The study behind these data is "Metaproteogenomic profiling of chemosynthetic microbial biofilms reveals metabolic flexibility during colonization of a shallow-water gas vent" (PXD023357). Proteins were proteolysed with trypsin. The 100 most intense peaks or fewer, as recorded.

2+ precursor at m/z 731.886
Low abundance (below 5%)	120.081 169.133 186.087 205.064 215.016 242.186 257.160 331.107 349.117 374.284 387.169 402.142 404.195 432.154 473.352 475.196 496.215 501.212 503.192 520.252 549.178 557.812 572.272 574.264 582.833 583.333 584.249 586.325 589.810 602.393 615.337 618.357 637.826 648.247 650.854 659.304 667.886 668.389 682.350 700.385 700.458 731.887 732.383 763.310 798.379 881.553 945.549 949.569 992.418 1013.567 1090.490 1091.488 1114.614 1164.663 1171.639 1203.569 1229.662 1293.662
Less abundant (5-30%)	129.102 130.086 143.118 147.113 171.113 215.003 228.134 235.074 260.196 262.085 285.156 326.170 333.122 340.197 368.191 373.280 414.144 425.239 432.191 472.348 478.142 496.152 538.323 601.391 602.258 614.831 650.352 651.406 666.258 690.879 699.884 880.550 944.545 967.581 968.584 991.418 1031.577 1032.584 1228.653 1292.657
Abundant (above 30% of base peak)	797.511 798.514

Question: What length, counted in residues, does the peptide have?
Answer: A total of 14 residues.

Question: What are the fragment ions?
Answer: 147.11 y1; 260.20 y2; 373.28 y3; 472.35 y4; 601.39 y5; 700.46 y6; 797.51 y7; 944.55 y8; 1031.58 y9; 589.81 y10²⁺; 1292.66 y12; 682.35 y13²⁺; 171.11 b2; 228.13 b3; 285.16 b4; 432.19 b5; 666.26 b7; 763.31 b8; 991.42 b10; 1090.49 b11; 1203.57 b12; 129.10 y1-H2O; 130.09 y1-NH3; 242.19 y2-H2O; 880.55 y8-CH4SO; 967.58 y9-CH4SO; 1013.57 y9-H2O; 1114.61 y10-CH4SO; 557.81 y10-CH4SO²⁺; 1171.64 y11-CH4SO; 1228.65 y12-CH4SO; 637.83 y12-H2O²⁺; 650.35 y13-CH4SO²⁺; 368.19 b5-CH4SO; 501.21 b6-H2O; 602.26 b7-CH4SO; 648.25 b7-H2O; 798.38 b9-CH4SO; 143.12 a2; 257.16 a4; 404.20 a5; 699.88 precursor-CH4SO²⁺; 731.89 precursor²⁺; 186.09 int(AGG); 205.06 int(GM(+15.99)); 235.07 int(M(+15.99)S); 262.09 int(GGM(+15.99)); 326.17 int(PVE); 333.12 int(AGGM(+15.99)); 349.12 int(GGM(+15.99)S); 425.24 int(PVEV); 538.32 int(PVEVI); 651.41 int(PVEVIL); 374.28 y3 isotope; 473.35 y4 isotope; 602.39 y5 isotope; 650.85 y13-CH4SO²⁺ isotope; 700.39 precursor-CH4SO²⁺ isotope; 732.38 precursor²⁺ isotope; 798.51 y7 isotope; 881.55 y8-CH4SO isotope; 945.55 y8 isotope; 968.58 y9-CH4SO isotope; 992.42 b10 isotope; 1032.58 y9 isotope; 1091.49 b11 isotope; 1229.66 y12-CH4SO isotope; 1293.66 y12 isotope

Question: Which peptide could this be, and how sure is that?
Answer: VAGGM(+15.99)SM(+15.99)PVEVILK (confidence 99%)

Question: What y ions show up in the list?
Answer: y1, y2, y3, y4, y5, y6, y7, y8, y9, y10, y12 and y13.